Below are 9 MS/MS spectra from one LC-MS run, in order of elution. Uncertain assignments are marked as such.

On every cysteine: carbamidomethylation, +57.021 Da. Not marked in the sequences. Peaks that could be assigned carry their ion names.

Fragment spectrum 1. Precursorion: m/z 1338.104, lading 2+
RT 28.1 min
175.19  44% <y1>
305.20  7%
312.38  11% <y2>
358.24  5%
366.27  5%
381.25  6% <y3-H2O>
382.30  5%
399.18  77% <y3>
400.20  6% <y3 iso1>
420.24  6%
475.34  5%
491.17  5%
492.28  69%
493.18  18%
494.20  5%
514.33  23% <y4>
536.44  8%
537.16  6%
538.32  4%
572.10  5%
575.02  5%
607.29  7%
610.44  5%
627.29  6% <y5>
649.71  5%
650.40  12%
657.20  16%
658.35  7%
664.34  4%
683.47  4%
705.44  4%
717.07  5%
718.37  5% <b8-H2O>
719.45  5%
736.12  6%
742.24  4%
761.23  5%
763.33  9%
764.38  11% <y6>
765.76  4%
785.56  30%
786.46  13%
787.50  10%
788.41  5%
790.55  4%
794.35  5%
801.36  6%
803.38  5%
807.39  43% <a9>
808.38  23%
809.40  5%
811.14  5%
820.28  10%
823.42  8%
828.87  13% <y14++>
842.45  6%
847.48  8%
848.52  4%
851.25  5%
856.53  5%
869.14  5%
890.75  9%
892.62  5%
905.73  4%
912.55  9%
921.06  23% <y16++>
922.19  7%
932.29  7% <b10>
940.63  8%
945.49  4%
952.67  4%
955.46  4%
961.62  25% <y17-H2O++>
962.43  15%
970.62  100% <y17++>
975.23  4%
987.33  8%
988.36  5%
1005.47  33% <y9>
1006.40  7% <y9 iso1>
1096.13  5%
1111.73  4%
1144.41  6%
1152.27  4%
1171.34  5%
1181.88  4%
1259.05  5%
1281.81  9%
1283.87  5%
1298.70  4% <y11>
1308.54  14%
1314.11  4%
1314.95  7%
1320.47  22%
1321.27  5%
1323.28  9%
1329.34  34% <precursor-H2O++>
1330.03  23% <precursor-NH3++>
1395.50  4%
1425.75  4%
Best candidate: SASAGSCDVPSPFNHRPGSHLDSHR [very strong, 99%]
Share of listed intensity explained: 44%; Cleavages seen: 12 of 24; Cleavage: one end was not made by the enzyme; Order not fixed by the main ion series: S1-D8, P12-N14, H15-R16, P17-S19

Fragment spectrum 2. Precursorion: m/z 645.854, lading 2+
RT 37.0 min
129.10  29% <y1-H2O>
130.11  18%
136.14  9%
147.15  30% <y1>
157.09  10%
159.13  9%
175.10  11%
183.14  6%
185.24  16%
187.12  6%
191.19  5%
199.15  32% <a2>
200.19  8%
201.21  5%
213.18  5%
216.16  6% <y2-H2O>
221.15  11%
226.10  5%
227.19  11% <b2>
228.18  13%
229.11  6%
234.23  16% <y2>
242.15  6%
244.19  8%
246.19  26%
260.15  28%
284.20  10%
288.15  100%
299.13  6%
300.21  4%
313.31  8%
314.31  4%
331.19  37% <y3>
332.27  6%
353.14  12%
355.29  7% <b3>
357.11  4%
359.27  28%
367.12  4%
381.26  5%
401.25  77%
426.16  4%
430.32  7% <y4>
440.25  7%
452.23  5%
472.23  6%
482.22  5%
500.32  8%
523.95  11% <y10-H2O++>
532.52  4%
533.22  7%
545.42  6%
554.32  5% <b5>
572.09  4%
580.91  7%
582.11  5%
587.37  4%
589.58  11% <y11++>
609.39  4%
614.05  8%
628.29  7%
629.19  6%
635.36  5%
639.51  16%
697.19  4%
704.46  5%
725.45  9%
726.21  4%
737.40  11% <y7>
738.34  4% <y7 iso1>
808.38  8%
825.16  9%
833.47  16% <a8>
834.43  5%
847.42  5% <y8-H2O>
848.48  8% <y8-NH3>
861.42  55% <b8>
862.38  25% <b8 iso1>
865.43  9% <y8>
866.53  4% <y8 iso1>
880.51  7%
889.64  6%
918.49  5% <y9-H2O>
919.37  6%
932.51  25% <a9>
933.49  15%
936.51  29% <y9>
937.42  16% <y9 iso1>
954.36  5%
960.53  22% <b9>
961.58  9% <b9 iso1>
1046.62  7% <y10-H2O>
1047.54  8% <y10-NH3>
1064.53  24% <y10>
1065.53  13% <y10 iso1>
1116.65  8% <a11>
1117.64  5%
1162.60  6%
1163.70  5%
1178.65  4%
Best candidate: LLQAQGVEVPSK with a sodium ion in place of a proton (+21.982 Da) (unlocalised) [strong, 90%]

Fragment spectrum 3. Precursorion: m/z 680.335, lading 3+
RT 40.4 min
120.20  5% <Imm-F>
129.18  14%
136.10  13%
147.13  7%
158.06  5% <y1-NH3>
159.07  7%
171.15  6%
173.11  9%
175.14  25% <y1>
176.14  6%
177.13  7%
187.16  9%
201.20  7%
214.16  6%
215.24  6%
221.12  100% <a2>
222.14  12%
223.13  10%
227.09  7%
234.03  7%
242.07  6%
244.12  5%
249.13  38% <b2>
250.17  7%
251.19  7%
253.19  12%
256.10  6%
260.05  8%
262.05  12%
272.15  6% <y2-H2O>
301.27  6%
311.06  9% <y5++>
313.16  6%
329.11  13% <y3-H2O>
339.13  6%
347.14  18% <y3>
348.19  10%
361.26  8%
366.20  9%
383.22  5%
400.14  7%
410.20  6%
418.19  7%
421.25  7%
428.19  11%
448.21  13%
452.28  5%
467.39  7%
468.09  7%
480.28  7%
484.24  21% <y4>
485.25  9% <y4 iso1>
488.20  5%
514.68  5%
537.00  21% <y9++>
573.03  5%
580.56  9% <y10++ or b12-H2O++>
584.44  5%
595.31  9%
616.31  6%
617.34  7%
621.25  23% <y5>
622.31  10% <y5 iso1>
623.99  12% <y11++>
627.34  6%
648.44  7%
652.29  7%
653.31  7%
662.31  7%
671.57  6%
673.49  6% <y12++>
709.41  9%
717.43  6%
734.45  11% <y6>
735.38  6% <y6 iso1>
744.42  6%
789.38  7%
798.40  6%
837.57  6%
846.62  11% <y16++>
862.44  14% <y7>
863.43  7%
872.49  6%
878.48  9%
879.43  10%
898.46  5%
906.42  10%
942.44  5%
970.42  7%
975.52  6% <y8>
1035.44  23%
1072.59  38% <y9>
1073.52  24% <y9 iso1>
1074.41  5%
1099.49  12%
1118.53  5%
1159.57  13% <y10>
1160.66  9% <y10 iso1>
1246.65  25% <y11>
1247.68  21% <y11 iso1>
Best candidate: TFVN[Deamidated]GSSVSSPIQLHHGDR [strong, 95%]
Share of listed intensity explained: 48%; Cleavages seen: 13 of 18; Order not fixed by the main ion series: T1-F2, N4-S7, G17-D18

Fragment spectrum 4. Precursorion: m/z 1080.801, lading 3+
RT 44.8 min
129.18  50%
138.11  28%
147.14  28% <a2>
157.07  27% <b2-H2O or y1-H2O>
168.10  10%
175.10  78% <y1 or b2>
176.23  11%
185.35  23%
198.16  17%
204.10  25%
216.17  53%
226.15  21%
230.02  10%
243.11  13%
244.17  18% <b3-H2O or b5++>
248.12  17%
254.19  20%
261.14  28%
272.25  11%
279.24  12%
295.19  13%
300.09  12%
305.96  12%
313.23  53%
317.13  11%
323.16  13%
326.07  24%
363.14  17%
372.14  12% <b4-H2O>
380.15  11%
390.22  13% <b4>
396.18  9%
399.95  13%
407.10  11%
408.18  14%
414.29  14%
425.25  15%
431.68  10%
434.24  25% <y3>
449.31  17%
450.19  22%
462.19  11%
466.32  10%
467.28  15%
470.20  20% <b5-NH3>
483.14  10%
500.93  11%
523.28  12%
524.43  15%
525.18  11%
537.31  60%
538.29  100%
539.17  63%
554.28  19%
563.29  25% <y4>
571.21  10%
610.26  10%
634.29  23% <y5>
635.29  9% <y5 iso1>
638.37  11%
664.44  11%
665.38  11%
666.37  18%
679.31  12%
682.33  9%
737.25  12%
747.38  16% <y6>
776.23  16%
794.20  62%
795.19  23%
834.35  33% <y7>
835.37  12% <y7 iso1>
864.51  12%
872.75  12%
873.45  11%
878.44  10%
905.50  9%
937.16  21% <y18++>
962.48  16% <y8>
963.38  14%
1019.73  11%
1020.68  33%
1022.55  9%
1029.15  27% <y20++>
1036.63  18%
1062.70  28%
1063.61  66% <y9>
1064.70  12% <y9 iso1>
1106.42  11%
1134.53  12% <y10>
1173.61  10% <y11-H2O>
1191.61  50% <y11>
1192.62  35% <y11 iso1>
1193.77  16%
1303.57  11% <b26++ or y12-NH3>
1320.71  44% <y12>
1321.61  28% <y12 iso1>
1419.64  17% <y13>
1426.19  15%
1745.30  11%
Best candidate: SSSQPSSCCSDPSKPGGNVEGATQSLAEQMR isolated at M+1 [strong, 85%]
Share of listed intensity explained: 33%; Cleavages seen: 14 of 30; Order not fixed by the main ion series: S1-Q4, P5-D11, P12-S13, K14-N18, Q29-R31

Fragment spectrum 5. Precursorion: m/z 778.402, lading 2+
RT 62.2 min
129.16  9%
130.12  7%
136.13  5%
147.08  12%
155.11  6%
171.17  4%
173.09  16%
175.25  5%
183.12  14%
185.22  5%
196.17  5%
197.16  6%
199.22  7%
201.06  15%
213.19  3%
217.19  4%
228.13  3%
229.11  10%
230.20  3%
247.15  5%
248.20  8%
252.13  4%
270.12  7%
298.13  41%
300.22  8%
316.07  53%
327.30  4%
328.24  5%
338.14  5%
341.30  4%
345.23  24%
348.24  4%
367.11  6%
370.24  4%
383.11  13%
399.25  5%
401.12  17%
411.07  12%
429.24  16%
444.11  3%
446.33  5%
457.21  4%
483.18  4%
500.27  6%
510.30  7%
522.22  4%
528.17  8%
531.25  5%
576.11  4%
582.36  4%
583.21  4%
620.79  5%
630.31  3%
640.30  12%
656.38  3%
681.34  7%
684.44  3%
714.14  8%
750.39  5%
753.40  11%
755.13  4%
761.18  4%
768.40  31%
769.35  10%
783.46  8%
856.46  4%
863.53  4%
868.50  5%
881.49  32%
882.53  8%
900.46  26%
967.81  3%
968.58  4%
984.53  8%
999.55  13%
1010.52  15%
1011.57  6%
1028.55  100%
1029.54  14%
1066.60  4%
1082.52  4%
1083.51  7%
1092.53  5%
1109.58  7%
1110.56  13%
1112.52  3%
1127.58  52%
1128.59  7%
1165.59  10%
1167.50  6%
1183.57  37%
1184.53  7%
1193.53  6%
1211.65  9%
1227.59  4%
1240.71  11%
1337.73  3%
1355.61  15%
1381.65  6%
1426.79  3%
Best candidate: no peptide assigned

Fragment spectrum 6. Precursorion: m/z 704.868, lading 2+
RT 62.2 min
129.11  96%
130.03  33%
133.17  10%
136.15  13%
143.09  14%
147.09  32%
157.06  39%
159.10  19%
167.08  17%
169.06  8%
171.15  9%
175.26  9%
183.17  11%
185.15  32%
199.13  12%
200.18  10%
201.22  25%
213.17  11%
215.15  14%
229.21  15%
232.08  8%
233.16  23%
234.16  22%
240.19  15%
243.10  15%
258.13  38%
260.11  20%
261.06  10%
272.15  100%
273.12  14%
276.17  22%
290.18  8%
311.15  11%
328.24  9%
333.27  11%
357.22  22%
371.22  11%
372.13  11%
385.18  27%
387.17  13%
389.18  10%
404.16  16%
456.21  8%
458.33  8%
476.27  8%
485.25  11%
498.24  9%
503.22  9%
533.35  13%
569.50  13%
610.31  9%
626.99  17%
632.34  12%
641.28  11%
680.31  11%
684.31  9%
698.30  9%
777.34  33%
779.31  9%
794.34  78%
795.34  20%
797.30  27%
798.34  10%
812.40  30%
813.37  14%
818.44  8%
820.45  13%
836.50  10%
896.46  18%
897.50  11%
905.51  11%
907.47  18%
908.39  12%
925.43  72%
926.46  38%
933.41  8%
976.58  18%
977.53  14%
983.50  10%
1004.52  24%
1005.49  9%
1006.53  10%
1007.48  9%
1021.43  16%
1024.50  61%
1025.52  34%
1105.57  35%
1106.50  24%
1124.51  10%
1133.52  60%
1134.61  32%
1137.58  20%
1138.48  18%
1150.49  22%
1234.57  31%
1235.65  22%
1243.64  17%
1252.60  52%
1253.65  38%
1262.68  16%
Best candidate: no reliable match

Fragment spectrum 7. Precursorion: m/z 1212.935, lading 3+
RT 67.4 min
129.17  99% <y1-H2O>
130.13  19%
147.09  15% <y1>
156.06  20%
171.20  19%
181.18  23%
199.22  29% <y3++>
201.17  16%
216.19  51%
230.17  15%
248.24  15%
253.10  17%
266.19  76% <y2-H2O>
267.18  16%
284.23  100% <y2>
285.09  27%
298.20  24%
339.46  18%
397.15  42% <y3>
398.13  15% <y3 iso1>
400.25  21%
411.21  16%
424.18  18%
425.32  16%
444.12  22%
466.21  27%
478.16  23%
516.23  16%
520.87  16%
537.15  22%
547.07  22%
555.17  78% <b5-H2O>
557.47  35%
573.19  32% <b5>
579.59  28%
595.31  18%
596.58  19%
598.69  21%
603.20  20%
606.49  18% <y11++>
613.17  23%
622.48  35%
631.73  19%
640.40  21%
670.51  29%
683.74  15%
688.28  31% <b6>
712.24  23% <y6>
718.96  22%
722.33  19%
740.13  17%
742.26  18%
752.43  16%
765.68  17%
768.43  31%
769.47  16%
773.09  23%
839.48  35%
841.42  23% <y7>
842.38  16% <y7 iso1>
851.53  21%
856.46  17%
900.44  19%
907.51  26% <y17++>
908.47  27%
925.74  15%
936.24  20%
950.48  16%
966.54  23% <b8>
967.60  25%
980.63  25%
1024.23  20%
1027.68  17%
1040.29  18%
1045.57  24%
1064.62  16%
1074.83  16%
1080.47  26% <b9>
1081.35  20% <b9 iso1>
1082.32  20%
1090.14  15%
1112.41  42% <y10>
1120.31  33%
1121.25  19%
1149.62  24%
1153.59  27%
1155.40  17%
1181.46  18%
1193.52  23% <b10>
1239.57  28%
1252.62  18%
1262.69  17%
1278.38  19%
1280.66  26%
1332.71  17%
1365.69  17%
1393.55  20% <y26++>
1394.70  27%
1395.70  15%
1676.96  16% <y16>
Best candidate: EDSKLDYN[Deamidated]NIPTVVFSHPPIGTVGLTEDEAIHK [moderate, 80%]; alternatively EDSKLDYNN[Deamidated]IPTVVFSHPPIGTVGLTEDEAIHK [very weak, 15%]
The peaks do not settle the modification site.

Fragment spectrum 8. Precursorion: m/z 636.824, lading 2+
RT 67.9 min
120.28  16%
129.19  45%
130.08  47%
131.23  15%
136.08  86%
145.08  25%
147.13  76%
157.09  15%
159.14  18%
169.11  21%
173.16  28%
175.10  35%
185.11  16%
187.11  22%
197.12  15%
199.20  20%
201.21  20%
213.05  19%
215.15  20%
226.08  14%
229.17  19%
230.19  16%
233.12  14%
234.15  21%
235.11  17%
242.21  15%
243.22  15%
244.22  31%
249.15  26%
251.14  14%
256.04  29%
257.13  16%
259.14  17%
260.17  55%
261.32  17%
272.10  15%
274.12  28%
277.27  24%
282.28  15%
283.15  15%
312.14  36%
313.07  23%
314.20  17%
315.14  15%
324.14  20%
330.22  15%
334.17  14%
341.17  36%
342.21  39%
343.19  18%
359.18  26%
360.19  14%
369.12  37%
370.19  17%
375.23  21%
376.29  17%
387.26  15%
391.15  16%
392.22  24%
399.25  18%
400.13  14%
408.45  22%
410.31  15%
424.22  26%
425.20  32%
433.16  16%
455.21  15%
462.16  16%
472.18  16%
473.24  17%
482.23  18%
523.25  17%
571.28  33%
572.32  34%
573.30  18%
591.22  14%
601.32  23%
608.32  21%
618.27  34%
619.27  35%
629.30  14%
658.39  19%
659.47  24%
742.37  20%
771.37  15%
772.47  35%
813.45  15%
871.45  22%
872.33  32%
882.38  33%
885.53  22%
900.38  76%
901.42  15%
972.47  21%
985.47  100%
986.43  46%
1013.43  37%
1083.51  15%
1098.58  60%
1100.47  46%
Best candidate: no confident match

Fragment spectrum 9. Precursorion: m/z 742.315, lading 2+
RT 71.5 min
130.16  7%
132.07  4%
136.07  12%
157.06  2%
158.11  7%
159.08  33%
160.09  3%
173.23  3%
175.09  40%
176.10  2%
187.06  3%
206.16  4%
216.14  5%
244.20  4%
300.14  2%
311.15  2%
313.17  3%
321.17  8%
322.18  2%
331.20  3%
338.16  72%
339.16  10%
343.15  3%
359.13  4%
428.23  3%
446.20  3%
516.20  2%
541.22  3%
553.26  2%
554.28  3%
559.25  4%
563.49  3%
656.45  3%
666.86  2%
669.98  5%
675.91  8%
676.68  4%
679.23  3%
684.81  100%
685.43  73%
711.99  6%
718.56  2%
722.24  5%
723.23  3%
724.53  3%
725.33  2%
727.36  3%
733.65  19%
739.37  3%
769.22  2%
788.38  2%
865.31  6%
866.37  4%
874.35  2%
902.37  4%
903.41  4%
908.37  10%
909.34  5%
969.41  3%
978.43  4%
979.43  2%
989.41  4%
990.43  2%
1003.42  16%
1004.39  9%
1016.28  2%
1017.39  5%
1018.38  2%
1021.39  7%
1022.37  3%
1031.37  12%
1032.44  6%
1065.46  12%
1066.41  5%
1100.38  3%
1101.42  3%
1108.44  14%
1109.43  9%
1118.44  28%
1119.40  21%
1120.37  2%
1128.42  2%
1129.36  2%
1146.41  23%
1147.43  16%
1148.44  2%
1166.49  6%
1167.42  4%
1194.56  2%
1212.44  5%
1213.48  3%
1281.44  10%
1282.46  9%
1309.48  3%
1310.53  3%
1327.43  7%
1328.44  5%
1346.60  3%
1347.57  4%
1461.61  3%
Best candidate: no peptide assigned

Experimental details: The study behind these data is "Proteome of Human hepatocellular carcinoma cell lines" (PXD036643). Sample organism: Homo sapiens. The sample: run type: fraction series; strain: HCCLM3; material: cultured cells; health: hepatocellular carcinoma; medium: DMEM with 10% fetal bovine serum; extract: whole-cell lysate tryptic peptides, high-pH reversed-phase fractionated; fraction: 4. Enzyme used for proteolysis: trypsin. Run on Q Exactive HF, fragmented with HCD. Fragment tolerance: 0.5 m/z.